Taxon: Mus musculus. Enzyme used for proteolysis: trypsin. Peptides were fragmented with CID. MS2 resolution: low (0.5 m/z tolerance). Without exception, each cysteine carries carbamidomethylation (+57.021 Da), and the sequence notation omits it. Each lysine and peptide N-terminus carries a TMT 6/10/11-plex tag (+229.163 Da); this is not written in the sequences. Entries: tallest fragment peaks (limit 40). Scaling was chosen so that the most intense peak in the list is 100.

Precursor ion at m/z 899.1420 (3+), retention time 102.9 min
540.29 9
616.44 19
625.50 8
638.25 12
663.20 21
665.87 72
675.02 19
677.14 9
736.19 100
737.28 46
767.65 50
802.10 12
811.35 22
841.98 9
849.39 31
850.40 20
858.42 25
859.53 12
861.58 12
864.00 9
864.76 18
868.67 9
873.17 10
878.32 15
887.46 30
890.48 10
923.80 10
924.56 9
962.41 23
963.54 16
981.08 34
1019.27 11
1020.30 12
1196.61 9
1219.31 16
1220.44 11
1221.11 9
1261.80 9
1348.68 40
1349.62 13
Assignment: VSSCPCVETVQGSLLIPVHVER (confidence 0.90)
Elemental formula: C113[13C]4H196N31[15N]O36S2
Precursor error: +0.2 ppm
Matched intensity: 51%
Backbone bonds with an ion: 9 of 21
Taxon: Mus musculus
Precursor neutral mass: 2694.404 Da
Fragment ions:
540.29 9 y4+
616.44 19 unknown
625.50 8 unknown
638.25 12 unknown
663.20 21 b4+
665.87 72 unknown
675.02 19 unknown
677.14 9 unknown
736.19 100 y6+
737.28 46 y6+ M+1
767.65 50 b12++
802.10 12 unknown
811.35 22 unknown
841.98 9 unknown
849.39 31 y7+
850.40 20 y7+ M+1
858.42 25 b14-H2O++
859.53 12 unknown
861.58 12 unknown
864.00 9 unknown
864.76 18 unknown
868.67 9 unknown
873.17 10 unknown
878.32 15 unknown
887.46 30 unknown
890.48 10 unknown
923.80 10 b15++
924.56 9 unknown
962.41 23 y8+
963.54 16 y8+ M+1
981.08 34 unknown
1019.27 11 b7+
1020.30 12 unknown
1196.61 9 b20++
1219.31 16 unknown
1220.44 11 unknown
1221.11 9 unknown
1261.80 9 unknown
1348.68 40 b10+
1349.62 13 b10+ M+1